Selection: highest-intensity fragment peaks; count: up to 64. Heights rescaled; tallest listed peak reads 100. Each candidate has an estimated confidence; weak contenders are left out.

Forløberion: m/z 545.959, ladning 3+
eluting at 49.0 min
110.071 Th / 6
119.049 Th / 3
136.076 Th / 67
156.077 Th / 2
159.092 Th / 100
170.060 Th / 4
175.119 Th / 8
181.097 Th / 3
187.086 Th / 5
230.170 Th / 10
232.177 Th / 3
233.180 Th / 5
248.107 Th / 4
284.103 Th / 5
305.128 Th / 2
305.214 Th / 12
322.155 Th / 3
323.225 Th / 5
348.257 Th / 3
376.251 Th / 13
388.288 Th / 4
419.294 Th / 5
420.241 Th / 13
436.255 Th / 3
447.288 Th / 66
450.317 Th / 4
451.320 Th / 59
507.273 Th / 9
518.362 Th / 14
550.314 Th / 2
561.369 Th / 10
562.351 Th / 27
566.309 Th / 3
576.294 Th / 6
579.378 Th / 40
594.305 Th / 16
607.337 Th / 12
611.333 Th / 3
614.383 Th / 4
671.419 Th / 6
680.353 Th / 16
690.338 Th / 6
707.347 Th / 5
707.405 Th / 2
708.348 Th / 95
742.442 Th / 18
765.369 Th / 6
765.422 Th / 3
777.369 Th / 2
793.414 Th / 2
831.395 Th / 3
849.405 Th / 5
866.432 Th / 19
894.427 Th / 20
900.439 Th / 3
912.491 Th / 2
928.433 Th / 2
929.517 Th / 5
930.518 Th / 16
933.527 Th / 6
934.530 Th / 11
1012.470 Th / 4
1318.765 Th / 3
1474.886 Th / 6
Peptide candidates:
#1 [+304.2071]-DSSNWYQK[+304.2071] (prob. 99%)
Modifications: a TMTpro tag on the N-terminus and a TMTpro tag on K8
Monoisotopic mass: 1634.8550 Da
Protein: Inositol polyphosphate 5-phosphatase OCRL (Ocrl, D3ZGS3)
Protein positions: 131-138
Neutral mass: 1634.855 Da
Annotated peaks:
451.32,y1
579.38,y2
742.44,y3
420.24,b1
507.27,b2
594.31,b3
708.35,b4
894.43,b5
561.37,y2-H2O
562.35,y2-NH3
576.29,b3-H2O
690.34,b4-H2O
566.31,a3
680.35,a4
866.43,a5
136.08,imm Y
159.09,imm W
305.21,tag ion

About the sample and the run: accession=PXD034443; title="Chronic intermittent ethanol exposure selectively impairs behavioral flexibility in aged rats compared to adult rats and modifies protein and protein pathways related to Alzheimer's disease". Organism of origin: Rattus norvegicus. Experimental condition: material: hippocampus; time: aged (70 weeks old at start); tmt mix: ethanol gavage and water gavage rats; fraction: 4. Digestion was done with trypsin. The spectra were recorded on Q Exactive HF.